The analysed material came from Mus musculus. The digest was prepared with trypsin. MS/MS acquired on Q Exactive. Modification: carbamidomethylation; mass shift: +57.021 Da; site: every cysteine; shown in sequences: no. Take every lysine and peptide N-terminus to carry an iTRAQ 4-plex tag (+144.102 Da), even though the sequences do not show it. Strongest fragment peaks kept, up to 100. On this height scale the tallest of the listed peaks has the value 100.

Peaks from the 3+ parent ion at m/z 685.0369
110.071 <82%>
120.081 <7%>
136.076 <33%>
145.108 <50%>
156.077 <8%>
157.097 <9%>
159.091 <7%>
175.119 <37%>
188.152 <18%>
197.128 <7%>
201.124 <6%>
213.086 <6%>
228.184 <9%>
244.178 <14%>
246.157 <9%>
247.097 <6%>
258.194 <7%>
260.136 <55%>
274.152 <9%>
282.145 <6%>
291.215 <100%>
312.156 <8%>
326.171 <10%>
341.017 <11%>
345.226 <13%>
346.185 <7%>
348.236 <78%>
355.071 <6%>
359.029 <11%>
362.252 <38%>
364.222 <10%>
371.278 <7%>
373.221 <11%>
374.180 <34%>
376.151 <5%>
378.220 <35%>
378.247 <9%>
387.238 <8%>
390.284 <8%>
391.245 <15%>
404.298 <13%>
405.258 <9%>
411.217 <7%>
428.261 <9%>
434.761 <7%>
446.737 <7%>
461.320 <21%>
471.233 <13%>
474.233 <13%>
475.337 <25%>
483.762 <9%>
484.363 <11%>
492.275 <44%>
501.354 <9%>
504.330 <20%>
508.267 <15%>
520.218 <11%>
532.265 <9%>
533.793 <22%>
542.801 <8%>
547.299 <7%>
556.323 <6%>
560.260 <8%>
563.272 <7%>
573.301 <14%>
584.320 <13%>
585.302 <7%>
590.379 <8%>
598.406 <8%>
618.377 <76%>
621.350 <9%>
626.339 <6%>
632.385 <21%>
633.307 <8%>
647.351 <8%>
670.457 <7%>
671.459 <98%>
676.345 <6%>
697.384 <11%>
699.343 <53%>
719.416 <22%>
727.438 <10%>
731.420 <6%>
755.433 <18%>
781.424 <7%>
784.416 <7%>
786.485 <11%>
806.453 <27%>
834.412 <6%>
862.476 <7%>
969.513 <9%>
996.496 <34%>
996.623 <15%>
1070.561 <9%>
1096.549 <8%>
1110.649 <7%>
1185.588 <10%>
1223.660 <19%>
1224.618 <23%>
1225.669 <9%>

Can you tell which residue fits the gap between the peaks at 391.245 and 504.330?
Measured gap 113.085 versus residue mass 113.084: a match to leucine or isoleucine (L/I).

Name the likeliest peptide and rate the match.
1) VFINHLDTYSSGNIGK, very strong, 99%

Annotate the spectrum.
| m/z | ion |
|---|---|
| 291.22 | y1 |
| 110.07 | imm(H) |
| 348.24 | y2 |
| 618.38 | b4 |
| 145.11 | tag ion |
| 492.28 | b7²⁺ |
| 378.22 | b5²⁺ |
| 136.08 | imm(Y) |
| 806.45 | y7 |
| 533.79 | b8-H2O²⁺ |
| 719.42 | y6 |
| 632.39 | y5 |
| 461.32 | y3 |
| 504.33 | b3 |
| 755.43 | b5 |
| 391.25 | b2 |
| 244.18 | b1 |
| 727.44 | a5 |
| 1185.59 | y10 |
| 969.51 | y8 |
| 1070.56 | y9 |
| 483.76 | b7-NH3²⁺ |
| 542.80 | b8²⁺ |
| 590.38 | a4 |
| 434.76 | b6²⁺ |
| 120.08 | imm(F) |

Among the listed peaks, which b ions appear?
b1, b2, b3, b4, b5, b6, b7 and b8.

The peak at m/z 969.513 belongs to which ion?
Peak m/z 969.513 -> y8: the last 8 residues (YSSGNIGK), charge 1+.